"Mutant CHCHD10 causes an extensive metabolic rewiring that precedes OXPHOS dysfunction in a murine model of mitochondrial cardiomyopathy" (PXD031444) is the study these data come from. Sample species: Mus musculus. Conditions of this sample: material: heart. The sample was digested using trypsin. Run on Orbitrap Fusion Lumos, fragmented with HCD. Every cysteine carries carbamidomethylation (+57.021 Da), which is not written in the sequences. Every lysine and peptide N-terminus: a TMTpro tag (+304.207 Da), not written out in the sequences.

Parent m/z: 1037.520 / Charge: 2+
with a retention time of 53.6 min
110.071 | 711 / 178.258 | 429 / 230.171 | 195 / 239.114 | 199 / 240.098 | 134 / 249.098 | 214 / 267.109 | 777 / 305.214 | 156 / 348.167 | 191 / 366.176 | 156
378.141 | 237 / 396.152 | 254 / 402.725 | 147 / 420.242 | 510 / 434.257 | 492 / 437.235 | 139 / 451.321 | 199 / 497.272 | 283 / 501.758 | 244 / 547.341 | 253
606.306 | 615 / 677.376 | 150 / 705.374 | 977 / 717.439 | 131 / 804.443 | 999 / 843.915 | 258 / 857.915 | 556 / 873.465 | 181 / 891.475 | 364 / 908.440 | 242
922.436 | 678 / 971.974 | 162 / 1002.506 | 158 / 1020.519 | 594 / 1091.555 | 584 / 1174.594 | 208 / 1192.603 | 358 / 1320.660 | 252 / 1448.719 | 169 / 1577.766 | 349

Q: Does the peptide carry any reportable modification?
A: Yep: deamidation on Q12.

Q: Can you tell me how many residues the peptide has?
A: 16 residues in total.

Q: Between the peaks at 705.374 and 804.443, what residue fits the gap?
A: Measured gap 99.069 versus residue mass 99.068: a match to valine (V).

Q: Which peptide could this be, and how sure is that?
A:
  DGEVVSEATQQQ[Deamidated]HEVL, probability 0.95

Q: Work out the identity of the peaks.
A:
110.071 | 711 imm(H) / 178.258 | 429 none / 230.171 | 195 none / 239.114 | 199 int Q[Deamidated]H-CO / 240.098 | 134 none / 249.098 | 214 none / 267.109 | 777 int Q[Deamidated]H / 305.214 | 156 tag ion / 348.167 | 191 int HEV-H2O / 366.176 | 156 int HEV
378.141 | 237 int Q[Deamidated]HE-H2O / 396.152 | 254 int Q[Deamidated]HE / 402.725 | 147 none / 420.242 | 510 b1 / 434.257 | 492 none / 437.235 | 139 none / 451.321 | 199 none / 497.272 | 283 y4 / 501.758 | 244 none / 547.341 | 253 none
606.306 | 615 b3 / 677.376 | 150 a4 / 705.374 | 977 b4 / 717.439 | 131 none / 804.443 | 999 b5 / 843.915 | 258 none / 857.915 | 556 b13²⁺ / 873.465 | 181 b6-H2O / 891.475 | 364 b6 / 908.440 | 242 none
922.436 | 678 b14²⁺ / 971.974 | 162 b15²⁺ / 1002.506 | 158 b7-H2O / 1020.519 | 594 b7 / 1091.555 | 584 b8 / 1174.594 | 208 b9-H2O / 1192.603 | 358 b9 / 1320.660 | 252 b10 / 1448.719 | 169 b11 / 1577.766 | 349 b12

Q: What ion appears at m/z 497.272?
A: m/z 497.272 corresponds to y4, i.e. the last 4 residues (HEVL), charge 1+.

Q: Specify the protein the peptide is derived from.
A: Desmin (Des, P31001), residues 454 to 469.

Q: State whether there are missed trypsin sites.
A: No missed sites.